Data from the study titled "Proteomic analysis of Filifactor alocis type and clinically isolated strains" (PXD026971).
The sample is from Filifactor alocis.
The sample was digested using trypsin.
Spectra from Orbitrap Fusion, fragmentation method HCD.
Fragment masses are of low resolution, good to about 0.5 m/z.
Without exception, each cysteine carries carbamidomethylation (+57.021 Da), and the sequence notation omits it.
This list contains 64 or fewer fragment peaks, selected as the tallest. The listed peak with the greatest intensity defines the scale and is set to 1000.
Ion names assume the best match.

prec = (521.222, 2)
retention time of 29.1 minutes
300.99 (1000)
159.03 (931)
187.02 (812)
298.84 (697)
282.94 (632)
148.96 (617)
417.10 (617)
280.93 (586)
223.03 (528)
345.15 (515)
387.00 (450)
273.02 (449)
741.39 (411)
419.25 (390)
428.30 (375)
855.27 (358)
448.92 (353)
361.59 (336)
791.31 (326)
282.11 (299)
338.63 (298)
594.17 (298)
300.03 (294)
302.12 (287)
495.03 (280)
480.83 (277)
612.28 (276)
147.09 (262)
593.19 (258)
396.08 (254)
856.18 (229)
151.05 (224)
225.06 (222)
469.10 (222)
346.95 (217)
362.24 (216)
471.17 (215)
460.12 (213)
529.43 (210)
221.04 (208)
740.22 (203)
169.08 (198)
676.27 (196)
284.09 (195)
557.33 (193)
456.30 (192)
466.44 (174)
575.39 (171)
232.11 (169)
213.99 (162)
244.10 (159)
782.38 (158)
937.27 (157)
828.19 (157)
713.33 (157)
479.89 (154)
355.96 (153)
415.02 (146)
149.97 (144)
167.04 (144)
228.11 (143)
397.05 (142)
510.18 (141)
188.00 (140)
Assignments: 159.03 (a2), 169.08 (b2-H2O), 187.02 (b2), 213.99 (y2-H2O), 232.11 (y2), 345.15 (y3), 428.30 (y7++), 593.19 (y5), 740.22 (y6), 855.27 (y7), 856.18 (y7 iso1)
Match: DADM[+15.9949]TM[+15.9949]LGR, very strong
Formula: C39H68N12O17S2
Calculated monoisotopic mass: 1040.4267 Da
Intensity explained: 21%
Bonds covered: 5 of 8
Neutral mass: 1040.429 Da